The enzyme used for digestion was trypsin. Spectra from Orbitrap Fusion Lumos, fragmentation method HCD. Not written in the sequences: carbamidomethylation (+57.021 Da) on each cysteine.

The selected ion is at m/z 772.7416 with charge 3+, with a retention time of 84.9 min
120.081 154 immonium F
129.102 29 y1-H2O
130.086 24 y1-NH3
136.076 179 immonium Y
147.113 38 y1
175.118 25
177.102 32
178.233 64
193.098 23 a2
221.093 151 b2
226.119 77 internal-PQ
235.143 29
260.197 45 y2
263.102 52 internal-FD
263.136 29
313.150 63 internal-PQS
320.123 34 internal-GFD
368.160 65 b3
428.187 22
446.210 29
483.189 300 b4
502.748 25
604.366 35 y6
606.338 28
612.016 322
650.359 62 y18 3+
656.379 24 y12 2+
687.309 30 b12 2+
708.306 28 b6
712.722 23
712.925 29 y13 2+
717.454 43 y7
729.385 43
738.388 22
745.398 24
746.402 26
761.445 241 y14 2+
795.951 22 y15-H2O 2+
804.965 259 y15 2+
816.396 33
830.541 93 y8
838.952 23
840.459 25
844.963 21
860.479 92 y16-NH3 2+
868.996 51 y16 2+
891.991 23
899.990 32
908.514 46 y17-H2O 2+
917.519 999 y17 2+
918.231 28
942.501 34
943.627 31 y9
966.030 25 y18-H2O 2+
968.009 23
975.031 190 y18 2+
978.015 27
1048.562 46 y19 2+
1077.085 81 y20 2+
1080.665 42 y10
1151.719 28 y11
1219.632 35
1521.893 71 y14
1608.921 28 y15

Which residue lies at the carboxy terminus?
Lysine (K).

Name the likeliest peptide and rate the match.
YGFDPQSPLCAHIILSGTVIK
Conf.: 99%